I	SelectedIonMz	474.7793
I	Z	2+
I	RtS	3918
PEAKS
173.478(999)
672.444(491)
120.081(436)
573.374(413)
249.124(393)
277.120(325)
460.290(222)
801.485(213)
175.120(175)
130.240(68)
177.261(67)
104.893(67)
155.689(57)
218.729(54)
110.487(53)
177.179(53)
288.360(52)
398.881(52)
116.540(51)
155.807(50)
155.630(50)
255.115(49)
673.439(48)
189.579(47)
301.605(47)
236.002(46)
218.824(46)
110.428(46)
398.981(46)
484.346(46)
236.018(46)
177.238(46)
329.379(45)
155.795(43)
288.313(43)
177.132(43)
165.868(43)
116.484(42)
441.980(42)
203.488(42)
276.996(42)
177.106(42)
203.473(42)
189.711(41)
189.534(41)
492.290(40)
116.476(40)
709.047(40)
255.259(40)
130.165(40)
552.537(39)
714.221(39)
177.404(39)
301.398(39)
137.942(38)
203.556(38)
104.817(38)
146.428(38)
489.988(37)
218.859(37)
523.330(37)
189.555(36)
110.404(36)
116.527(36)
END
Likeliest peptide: FEVLATLR [99%]
Modifications: none; Calculated mass: 947.5440 Da; Error: +0.0 ppm; Share of listed intensity explained: 43%; Neutral mass: 947.544 Da; Stretches of unproven order: A5-L7
Fragment ions: 120.08 -> imm. F; 175.12 -> y1; 249.12 -> a2; 277.12 -> b2; 460.29 -> y4; 573.37 -> y5; 672.44 -> y6; 801.49 -> y7

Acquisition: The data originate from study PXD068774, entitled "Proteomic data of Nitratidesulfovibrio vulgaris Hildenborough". Organism: Nitratidesulfovibrio vulgaris str. Hildenborough. Sample conditions: strain: Hildenborough DSM 644; material: whole cell pellet; treatment: no sulfamethoxazole; dose: 0 µM; medium: hydrogen, acetate, sulfate; time: day 31, late stationary phase; extract: tryptic digest of crude extract. Peptides were produced with trypsin as the protease. The peptide ions were fragmented by HCD; the mass spectrometer was Orbitrap Fusion.